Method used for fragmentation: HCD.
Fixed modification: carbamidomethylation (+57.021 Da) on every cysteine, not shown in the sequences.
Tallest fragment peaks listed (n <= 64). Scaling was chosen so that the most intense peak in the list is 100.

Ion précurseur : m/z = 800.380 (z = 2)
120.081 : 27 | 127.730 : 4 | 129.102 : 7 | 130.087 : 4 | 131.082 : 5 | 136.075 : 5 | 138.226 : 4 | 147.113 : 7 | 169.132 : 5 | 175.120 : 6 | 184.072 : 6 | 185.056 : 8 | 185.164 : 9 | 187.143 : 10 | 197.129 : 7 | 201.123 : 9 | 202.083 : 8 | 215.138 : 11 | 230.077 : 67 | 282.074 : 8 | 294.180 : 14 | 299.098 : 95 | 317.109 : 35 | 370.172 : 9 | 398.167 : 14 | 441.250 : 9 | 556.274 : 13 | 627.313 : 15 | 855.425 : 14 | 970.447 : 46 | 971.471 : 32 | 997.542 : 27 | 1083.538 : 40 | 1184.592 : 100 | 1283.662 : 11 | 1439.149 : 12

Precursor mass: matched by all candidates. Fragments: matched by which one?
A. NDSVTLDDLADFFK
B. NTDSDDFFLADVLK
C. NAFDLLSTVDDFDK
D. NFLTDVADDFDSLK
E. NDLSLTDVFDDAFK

Answer: A (NDSVTLDDLADFFK). b and y ions matched: 12 for A, 1 for B, 1 for C, 1 for D and 3 for E.

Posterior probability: 99%
Fragment assignments: 120.081 (immonium F), 129.102 (y1-H2O+), 130.087 (y1-NH3+), 147.113 (y1+), 187.143 (int TL-CO), 197.129 (int TL-H2O), 201.123 (int VT), 202.083 (a2+), 215.138 (int TL), 230.077 (b2+), 294.180 (y2+), 299.098 (b3-H2O+), 317.109 (b3+), 398.167 (b4-H2O+), 441.250 (y3+), 556.274 (y4+), 627.313 (y5+), 855.425 (y7+), 970.447 (y8+), 1083.538 (y9+), 1184.592 (y10+), 1283.662 (y11+)